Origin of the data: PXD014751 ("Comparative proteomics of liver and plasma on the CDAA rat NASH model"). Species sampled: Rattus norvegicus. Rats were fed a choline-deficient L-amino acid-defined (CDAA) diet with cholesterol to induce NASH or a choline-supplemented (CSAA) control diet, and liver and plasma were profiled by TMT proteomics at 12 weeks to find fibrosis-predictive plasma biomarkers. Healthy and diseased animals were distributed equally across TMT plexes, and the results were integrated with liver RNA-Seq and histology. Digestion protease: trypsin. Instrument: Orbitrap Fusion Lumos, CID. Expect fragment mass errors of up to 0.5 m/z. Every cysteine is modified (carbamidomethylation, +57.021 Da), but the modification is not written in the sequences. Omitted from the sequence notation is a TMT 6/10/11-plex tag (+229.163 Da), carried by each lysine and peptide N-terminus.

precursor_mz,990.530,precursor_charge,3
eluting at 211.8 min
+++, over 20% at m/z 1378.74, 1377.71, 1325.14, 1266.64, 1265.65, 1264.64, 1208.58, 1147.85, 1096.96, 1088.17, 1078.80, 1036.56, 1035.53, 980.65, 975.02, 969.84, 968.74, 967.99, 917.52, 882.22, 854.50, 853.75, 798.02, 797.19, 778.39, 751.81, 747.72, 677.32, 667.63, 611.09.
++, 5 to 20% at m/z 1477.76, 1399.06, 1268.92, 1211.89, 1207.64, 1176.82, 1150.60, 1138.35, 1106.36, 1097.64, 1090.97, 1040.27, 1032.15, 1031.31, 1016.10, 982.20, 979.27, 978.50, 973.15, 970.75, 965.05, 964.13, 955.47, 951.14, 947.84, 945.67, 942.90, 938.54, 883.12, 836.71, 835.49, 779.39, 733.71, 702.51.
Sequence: NLLQHGITNLCVIGGDGSLTGANIFR
Match probability: 0.99
Formula: C126[13C]4H214N37[15N]O39S; Calculated mass: 2968.5756 Da; Backbone bonds with an ion: 14 of 25; Protein match: ATP-dependent 6-phosphofructokinase, liver type (Pfkl, P30835); Species: Rattus norvegicus; Residues whose order the peaks leave open: N1-H5, G6-N9, G21-I24, F25-R26
Fragment ions:
677.32  y6
778.39  y7
978.50  y9
1035.53  y10
1150.60  y11
1207.64  y12
1264.64  y13
1377.71  y14
835.49  b5
611.09  b9^2
667.63  b10^2
747.72  b11^2
797.19  b12^2
853.75  b13^2
882.22  b14^2
967.99  b16^2
1040.27  b18^2
1325.14  b24^2